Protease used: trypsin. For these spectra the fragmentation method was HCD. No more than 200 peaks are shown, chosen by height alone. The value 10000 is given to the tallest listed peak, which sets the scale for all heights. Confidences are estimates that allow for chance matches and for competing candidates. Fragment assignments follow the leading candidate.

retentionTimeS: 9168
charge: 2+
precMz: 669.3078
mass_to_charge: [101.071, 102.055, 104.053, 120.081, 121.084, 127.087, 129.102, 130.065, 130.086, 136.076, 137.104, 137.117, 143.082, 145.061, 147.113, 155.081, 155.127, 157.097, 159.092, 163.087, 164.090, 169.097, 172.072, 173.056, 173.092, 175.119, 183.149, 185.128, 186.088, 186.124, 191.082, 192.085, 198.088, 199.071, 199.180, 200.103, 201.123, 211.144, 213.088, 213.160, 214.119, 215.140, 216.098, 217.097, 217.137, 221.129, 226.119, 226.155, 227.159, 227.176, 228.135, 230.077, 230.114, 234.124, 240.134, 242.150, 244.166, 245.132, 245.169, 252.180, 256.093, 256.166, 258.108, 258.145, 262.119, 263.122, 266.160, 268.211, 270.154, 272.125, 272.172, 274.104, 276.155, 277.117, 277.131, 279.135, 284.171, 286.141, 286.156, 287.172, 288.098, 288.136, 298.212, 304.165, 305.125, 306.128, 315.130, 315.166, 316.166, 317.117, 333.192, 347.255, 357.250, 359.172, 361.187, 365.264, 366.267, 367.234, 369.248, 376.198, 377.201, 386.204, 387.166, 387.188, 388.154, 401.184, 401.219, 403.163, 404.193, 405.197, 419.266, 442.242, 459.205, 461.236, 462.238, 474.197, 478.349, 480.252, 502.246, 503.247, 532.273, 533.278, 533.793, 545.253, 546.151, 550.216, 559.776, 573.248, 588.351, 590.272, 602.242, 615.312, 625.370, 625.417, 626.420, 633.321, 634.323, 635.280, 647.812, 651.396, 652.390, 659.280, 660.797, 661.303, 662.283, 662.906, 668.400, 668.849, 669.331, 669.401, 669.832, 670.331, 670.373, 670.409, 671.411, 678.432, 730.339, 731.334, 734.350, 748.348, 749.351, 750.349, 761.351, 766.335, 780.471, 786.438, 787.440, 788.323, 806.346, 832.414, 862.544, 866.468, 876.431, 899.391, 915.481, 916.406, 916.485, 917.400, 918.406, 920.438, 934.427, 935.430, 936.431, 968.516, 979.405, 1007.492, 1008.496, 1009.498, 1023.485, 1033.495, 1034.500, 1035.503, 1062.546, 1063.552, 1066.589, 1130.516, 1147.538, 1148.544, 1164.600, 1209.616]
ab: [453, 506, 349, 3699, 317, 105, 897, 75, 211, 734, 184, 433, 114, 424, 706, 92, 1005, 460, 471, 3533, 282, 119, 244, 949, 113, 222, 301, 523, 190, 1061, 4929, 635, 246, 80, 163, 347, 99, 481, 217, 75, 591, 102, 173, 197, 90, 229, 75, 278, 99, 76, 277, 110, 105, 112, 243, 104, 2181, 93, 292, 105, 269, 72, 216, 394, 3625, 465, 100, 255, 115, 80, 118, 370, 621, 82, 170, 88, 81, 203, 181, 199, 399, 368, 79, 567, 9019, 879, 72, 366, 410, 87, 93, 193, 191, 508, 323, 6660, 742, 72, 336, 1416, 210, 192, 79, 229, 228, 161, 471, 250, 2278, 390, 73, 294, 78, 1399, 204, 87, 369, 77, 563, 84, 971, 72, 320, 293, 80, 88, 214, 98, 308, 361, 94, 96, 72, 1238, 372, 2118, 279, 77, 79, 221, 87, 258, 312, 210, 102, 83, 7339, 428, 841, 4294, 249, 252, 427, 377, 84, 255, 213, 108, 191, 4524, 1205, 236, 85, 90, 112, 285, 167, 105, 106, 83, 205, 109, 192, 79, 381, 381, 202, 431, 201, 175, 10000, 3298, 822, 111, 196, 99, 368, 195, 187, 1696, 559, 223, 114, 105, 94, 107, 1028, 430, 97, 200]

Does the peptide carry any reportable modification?
Yes. To be listed: carbamylation on the N-terminus.

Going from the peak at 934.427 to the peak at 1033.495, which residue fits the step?
Taking the difference yields 99.068, in agreement with valine (V), residue mass 99.068.

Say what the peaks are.
147.11 y1; 276.16 y2; 461.24 y4; 532.27 y5; 633.32 y6; 748.35 y7; 934.43 y8; 1033.50 y9; 1147.54 y10; 191.08 b1; 305.13 b2; 404.19 b3; 590.27 b4; 806.35 b6; 129.10 y1-H2O; 130.09 y1-NH3; 258.15 y2-H2O; 386.20 y3-H2O; 387.19 y3-NH3; 615.31 y6-H2O; 730.34 y7-H2O; 917.40 y8-NH3; 459.21 y8-NH3++; 1130.52 y10-NH3; 288.10 b2-NH3; 387.17 b3-NH3; 573.25 b4-NH3; 163.09 a1; 277.13 a2; 376.20 a3; 660.80 prec-NH3++; 155.08 internal-TA-H2O; 173.09 internal-TA; 186.09 internal-GQ; 186.12 internal-NV-CO; 214.12 internal-NV; 230.11 internal-TAG; 258.11 internal-QE; 286.16 internal-VW; 315.13 internal-GQE; 401.18 internal-VWD; 403.16 internal-WDT; 474.20 internal-WDTA; 101.07 imm. Q; 102.06 imm. E; 120.08 imm. F; 159.09 imm. W; 121.08 imm. F iso1; 164.09 a1 iso1; 192.09 b1 iso1; 306.13 b2 iso1; 377.20 a3 iso1; 405.20 b3 iso1; 462.24 y4 iso1; 533.28 y5 iso1; 634.32 y6 iso1; 661.30 prec-NH3++ iso1; 749.35 y7 iso1; 750.35 y7 iso2; 918.41 y8-NH3 iso1; 935.43 y8 iso1; 936.43 y8 iso2; 1034.50 y9 iso1; 1035.50 y9 iso2; 1148.54 y10 iso1

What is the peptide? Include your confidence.
[Carbamyl]-FNVWDTAGQEK, probability 99%